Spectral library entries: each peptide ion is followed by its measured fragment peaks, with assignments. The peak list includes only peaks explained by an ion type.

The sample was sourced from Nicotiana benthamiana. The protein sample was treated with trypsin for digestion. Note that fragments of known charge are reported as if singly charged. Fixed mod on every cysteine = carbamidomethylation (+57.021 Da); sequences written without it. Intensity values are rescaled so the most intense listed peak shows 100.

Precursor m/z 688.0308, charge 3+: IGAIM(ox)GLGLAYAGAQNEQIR
101.071	9	immonium Q
129.066	6	internal GA
136.075	100	immonium Y
143.118	6	a2
175.119	21	y1
200.103	6	internal AQ
207.112	7	internal AY-CO
235.108	7	internal AY
242.149	6	b3
545.303	9	y4
559.289	7	b6
659.346	38	y5
672.374	8	b7
701.398	6	a8
729.395	20	b8
769.394	11	y6-H2O
787.405	33	y6
842.484	17	b9
858.441	13	y7
898.438	10	y8-NH3
913.518	57	b10
915.461	84	y8
986.499	36	y9
1149.563	14	y10
Probability: 99%

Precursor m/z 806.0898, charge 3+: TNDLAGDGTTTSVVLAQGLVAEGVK
129.102	16	y1-H2O
130.086	15	y1-NH3
147.112	32	y1
216.098	27	b2
270.144	41	internal TSV-H2O
288.156	22	internal TSV
303.203	15	y3
331.125	34	b3
427.180	20	b4-NH3
432.243	13	y4
444.208	17	b4
503.283	32	y5
515.245	14	b5
602.350	20	y6
715.434	15	y7
772.456	85	y8
883.486	23	y9-NH3
900.518	55	y9
971.551	100	y10
1084.635	63	y11
1116.481	16	b12-H2O
1183.705	29	y12
1215.547	55	b13-H2O
1332.628	32	b14
Probability: 99%